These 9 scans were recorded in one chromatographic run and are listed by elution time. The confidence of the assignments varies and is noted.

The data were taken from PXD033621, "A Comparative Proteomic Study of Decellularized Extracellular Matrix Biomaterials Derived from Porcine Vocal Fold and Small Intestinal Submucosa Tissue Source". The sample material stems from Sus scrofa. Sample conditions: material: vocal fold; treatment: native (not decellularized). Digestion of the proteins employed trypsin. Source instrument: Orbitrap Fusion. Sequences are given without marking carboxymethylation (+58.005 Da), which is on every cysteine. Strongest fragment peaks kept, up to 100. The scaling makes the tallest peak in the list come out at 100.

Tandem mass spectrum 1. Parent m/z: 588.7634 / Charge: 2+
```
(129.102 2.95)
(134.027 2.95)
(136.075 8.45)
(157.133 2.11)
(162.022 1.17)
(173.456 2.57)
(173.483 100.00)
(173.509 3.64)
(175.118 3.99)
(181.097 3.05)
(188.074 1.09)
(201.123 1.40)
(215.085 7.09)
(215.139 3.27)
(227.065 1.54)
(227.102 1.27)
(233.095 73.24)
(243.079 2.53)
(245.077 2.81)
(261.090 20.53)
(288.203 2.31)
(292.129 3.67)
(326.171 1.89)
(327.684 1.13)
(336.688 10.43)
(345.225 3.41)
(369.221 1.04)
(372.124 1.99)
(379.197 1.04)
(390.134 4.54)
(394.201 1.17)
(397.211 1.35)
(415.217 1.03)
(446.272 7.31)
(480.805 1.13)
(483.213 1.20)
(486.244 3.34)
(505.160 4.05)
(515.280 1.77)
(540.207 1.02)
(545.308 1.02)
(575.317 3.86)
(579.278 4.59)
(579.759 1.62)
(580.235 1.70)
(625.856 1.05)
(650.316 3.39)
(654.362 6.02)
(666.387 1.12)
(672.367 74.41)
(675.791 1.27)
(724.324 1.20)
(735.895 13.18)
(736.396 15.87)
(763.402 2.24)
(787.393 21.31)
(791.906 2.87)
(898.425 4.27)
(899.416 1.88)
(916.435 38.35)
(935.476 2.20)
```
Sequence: CVEDPETGLR 99%
Peaks accounted for:
mz,ion
672.367,y6
233.095,a2
916.435,y8
787.393,y7
261.090,b2
336.688,y6(2+)
446.272,y4
654.362,y6-H2O
390.134,b3
898.425,y8-H2O
505.160,b4
175.118,y1
575.317,y5
345.225,y3
134.027,a1
245.077,int. ED
243.079,b2-H2O
288.203,y2
372.124,b3-H2O
899.416,y8-NH3
579.759,parent-H2O(2+)
227.065,int. ED-H2O
227.102,int. PE
394.201,y7(2+)
327.684,y6-H2O(2+)

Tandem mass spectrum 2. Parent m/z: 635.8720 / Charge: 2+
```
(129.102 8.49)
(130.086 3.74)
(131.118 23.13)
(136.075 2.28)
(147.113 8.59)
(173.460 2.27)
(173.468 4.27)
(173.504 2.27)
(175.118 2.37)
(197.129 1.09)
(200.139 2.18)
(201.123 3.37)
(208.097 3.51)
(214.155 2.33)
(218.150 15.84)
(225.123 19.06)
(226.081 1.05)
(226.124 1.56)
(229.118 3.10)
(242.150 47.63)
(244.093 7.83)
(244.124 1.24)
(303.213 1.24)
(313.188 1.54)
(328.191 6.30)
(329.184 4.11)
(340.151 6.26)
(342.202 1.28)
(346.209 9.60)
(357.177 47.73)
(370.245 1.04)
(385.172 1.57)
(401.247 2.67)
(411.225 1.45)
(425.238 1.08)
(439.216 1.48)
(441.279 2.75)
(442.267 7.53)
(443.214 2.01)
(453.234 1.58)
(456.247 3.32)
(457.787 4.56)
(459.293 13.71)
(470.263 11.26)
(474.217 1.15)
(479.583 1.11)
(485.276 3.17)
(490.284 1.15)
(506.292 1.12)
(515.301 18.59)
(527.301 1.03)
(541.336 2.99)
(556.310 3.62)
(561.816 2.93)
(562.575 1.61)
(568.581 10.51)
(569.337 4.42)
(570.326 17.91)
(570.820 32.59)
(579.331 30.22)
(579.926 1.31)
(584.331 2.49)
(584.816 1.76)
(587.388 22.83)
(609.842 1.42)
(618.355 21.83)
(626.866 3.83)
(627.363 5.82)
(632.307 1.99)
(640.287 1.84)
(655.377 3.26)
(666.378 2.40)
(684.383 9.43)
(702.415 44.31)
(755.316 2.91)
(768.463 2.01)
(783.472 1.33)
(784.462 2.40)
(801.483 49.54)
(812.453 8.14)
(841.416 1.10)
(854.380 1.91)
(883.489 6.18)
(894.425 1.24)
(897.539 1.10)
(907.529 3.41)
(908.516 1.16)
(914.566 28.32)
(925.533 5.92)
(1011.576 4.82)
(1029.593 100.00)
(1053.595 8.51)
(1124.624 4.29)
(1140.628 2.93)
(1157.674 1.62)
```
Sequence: LQDLVDKLQAK 99%
Peaks accounted for:
mz,ion
1029.593,y9
801.483,y7
357.177,b3
242.150,b2
702.415,y6
570.820,y10-NH3(2+)
579.331,y10(2+)
914.566,y8
587.388,y5
225.123,b2-NH3
515.301,y9(2+)
570.326,y10-H2O(2+)
218.150,y2
459.293,y4
470.263,b4
346.209,y3
147.113,y1
1053.595,b9
129.102,y1-H2O
812.453,b7
244.093,int. QD
442.267,y4-NH3
340.151,b3-NH3
925.533,b8
627.363,parent-NH3(2+)
1011.576,y9-H2O
457.787,y8(2+)
1124.624,b10
329.184,a3
626.866,parent-H2O(2+)
130.086,y1-NH3
907.529,b8-H2O
201.123,y2-NH3
456.247,int. QDLV
485.276,int. DKLQ
229.118,int. DL
1140.628,y10-NH3
401.247,y7(2+)
784.462,y7-NH3
214.155,a2
200.139,y2-H2O
443.214,int. DLVD
453.234,b4-NH3
313.188,int. LQA
783.472,y7-H2O
908.516,b8-NH3
506.292,y9-H2O(2+)
897.539,y8-NH3
370.245,int. KLQ
527.301,b9(2+)

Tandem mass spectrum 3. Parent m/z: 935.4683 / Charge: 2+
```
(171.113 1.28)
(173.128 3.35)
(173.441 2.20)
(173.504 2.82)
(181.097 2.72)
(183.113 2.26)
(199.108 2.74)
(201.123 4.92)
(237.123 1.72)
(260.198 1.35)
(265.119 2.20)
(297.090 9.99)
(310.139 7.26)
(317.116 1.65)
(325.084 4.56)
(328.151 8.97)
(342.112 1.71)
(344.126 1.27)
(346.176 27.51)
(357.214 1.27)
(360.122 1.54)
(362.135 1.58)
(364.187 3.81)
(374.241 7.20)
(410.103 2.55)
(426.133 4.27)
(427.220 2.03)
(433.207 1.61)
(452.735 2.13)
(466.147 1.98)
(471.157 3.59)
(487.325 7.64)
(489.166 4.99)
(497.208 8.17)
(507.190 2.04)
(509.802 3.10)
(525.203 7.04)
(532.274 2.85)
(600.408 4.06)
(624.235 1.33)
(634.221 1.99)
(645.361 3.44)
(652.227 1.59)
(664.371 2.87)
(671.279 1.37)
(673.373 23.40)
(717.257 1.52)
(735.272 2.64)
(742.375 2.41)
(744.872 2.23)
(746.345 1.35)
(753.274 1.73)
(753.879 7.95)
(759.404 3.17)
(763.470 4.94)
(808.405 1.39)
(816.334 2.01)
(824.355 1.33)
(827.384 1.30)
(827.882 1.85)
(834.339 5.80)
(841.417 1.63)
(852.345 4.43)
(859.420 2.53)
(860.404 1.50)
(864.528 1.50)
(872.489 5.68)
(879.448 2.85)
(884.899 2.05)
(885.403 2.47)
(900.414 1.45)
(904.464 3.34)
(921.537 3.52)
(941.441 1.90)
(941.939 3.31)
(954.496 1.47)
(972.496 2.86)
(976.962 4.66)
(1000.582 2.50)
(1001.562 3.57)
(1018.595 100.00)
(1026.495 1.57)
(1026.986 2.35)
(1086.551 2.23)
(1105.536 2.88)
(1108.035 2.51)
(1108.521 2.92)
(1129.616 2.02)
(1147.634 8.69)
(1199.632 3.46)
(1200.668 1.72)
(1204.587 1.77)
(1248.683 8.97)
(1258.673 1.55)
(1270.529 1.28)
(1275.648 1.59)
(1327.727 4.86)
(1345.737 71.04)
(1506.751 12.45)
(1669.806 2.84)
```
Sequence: VTYCPTEPGTYIINIK 99%
Peaks accounted for:
mz,ion
1018.595,y9
1345.737,y12
346.176,b3-H2O
673.373,y12(2+)
1506.751,y13
297.090,int. YC-CO
328.151,int. PTE
1248.683,y11
1147.634,y10
497.208,a4
753.879,y13(2+)
487.325,y4
310.139,int. PTE-H2O
374.241,y3
525.203,b4
834.339,b7-H2O
489.166,int. CPTE
763.470,y6
201.123,b2
1327.727,y12-H2O
325.084,int. YC
852.345,b7
426.133,int. TYC
600.408,y5
364.187,b3
1001.562,y9-NH3
921.537,y8
645.361,int. PGTYII
173.128,a2
509.802,y9(2+)
664.371,y12-H2O(2+)
532.274,int. PGTYI
1669.806,y14
199.108,int. PT
181.097,int. PT-H2O
1000.582,y9-H2O
183.113,b2-H2O
744.872,y13-H2O(2+)
265.119,int. TY
507.190,b4-H2O
1129.616,y10-H2O
237.123,int. TY-CO
342.112,int. CPT-H2O
360.122,int. CPT
864.528,y7
260.198,y2
824.355,a7
171.113,int. PT-CO
1270.529,b11
357.214,y3-NH3

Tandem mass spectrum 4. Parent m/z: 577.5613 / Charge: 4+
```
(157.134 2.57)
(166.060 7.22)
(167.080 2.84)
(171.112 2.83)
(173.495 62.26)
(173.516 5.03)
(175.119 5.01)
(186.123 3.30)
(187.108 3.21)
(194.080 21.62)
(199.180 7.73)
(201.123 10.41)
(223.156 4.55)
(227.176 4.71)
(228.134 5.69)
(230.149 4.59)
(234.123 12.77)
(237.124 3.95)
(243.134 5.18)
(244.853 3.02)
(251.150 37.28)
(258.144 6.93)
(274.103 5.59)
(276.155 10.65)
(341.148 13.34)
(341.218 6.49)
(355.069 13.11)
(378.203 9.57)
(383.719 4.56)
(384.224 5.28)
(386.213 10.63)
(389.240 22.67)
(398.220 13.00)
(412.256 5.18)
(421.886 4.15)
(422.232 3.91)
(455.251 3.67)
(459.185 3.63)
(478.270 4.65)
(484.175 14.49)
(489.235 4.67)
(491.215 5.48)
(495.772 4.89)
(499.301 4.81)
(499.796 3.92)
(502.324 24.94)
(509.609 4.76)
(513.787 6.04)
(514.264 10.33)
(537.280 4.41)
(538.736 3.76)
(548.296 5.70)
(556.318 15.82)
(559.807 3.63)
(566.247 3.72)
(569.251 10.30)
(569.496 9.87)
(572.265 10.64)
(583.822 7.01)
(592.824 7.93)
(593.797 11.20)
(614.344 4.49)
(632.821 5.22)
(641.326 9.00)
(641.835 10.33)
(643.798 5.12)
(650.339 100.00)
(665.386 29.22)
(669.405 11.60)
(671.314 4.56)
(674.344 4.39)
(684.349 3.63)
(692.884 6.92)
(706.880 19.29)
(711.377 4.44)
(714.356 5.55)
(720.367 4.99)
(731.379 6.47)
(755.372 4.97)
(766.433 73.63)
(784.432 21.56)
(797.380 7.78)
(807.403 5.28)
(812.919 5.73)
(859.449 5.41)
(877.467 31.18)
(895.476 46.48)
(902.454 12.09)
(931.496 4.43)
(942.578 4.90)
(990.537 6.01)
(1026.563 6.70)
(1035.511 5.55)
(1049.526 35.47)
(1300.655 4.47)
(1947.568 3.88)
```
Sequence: IHFGTTGKLASADIETYLLEK 99%
Peaks accounted for:
mz,ion
650.339,b13(2+)
766.433,y6
895.476,y7
251.150,b2
877.467,y7-H2O
665.386,y5
502.324,y4
389.240,y3
706.880,b14(2+)
398.220,b3
276.155,y2
378.203,int. TYL
641.326,y11(2+)
592.824,b12(2+)
199.180,int. LL-CO
583.822,b12-H2O(2+)
258.144,y2-H2O
1026.563,b10
513.787,b10(2+)
990.537,y8-H2O
812.919,b16-H2O(2+)
274.103,int. SAD
714.356,b7
632.821,y11-NH3(2+)
243.134,int. IE
495.772,y8-H2O(2+)
227.176,int. LL
478.270,b9(2+)
383.719,y6(2+)
223.156,a2
186.123,int. GK

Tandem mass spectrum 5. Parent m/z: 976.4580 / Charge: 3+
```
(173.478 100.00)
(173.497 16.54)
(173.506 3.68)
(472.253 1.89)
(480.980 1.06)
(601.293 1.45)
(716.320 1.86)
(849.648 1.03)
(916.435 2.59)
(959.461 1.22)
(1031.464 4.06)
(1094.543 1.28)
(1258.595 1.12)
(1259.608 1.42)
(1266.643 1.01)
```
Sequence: YPNKYESVIATLCENLDSLDEPEAR 90%
Peaks accounted for:
mz,ion
1031.464,y9
916.435,y8
472.253,y4
716.320,y6
601.293,y5
1259.608,y11 iso1
1094.543,b9
1258.595,y11
1266.643,b11

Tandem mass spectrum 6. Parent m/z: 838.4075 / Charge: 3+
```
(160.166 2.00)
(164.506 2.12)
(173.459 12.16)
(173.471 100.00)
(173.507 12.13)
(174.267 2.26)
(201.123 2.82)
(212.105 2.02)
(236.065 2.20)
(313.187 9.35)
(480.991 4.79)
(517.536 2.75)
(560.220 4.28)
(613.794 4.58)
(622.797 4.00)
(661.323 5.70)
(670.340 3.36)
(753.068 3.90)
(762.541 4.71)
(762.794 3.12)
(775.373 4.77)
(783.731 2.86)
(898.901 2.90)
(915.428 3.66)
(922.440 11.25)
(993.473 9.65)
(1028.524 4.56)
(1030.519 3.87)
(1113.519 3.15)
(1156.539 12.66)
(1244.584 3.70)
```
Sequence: DTDRQWLIDTLYAFNSGNVER 90%
Peaks accounted for:
mz,ion
1156.539,y10
922.440,y8
993.473,y9
661.323,y6
775.373,y7
613.794,b10-H2O(2+)
1028.524,b8
622.797,b10(2+)
1244.584,b10
915.428,b7
670.340,b11-H2O(2+)

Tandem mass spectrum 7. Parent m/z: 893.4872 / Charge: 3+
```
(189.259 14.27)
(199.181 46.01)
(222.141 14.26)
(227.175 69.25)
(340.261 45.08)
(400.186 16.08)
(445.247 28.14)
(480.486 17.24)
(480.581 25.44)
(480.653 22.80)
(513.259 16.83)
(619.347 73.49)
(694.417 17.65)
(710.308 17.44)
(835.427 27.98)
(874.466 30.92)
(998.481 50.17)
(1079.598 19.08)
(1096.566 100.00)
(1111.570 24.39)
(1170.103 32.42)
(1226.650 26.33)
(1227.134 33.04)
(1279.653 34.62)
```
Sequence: LLLFPFLSPQKDPAIYTDPEVFK 90%
Peaks accounted for:
mz,ion
1096.566,y19(2+)
619.347,y5
227.175,b2
998.481,y8
199.181,a2
340.261,b3
1279.653,y11
1170.103,y20(2+)
874.466,y15(2+)
445.247,int. PFLS
835.427,y7
1226.650,y21(2+)
1111.570,y9

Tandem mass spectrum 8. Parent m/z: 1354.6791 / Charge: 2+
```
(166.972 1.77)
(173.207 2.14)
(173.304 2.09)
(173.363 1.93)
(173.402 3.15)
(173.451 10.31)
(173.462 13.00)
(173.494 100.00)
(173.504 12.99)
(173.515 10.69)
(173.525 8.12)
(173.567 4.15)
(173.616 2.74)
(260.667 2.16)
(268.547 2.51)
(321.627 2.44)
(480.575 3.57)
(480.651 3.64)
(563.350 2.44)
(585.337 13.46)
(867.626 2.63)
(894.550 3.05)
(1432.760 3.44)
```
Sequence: VLLSICSLLCDPNPDDPLVPEIAR 60%
Peaks accounted for:
mz,ion
585.337,y5
1432.760,y13
894.550,y8

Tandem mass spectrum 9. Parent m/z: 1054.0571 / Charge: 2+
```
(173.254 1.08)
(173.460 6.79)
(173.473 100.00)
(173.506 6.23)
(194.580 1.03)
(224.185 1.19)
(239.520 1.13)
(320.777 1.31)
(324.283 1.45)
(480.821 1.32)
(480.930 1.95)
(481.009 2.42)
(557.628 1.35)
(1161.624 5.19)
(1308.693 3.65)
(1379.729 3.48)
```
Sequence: VESADLLAFPAYLLGIDSGR 60%
Peaks accounted for:
mz,ion
1161.624,y11
1308.693,y12
1379.729,y13